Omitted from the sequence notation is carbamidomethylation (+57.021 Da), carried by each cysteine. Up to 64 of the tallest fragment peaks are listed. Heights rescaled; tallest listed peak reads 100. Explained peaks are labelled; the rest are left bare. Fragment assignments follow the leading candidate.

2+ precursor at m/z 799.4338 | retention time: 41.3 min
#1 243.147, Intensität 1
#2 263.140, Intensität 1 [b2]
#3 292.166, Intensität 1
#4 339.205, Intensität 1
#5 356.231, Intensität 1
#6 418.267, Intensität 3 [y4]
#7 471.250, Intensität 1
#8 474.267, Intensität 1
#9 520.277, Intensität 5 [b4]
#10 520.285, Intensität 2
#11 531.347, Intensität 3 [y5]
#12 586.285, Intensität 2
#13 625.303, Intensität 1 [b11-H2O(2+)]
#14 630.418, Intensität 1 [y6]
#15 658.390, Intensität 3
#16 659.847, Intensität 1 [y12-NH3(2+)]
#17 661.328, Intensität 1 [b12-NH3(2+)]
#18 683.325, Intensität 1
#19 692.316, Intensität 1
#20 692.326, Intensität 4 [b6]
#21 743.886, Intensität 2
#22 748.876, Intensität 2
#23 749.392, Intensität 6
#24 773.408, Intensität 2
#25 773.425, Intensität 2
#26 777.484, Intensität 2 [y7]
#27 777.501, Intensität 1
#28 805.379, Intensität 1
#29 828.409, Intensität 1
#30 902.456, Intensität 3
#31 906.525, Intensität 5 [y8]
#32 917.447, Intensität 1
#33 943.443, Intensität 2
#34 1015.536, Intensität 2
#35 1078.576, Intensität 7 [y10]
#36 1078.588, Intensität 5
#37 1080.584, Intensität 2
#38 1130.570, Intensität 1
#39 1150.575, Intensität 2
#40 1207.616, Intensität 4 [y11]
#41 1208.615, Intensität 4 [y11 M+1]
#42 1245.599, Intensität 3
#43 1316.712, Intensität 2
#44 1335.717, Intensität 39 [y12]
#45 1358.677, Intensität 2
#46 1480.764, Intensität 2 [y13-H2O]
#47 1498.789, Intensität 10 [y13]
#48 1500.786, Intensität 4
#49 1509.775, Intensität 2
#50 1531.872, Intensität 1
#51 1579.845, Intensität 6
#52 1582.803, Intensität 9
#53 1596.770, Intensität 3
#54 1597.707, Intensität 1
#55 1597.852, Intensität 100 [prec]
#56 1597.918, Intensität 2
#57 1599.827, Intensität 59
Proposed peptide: VYKEGDEFVISALK, probability 0.99
PTMs: none
Molecular formula: C74H116N16O23
Calculated monoisotopic mass: 1596.8399 Da
Cleavages seen: 9 of 13
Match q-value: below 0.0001
Taxon: Chryseobacterium nematophagum
Observed mass: 1596.853 Da
Residues whose order the peaks leave open: G5-D6, S11-K14

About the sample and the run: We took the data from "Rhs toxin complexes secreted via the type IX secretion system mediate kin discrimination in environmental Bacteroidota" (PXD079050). Taxonomy: Chryseobacterium nematophagum. Recorded for this sample: material: culture supernatant (secreted proteins); genotype: wild type; time: overnight culture; extract: TCA precipitation. Proteolytic enzyme: trypsin. Instrument for these spectra: timsTOF HT.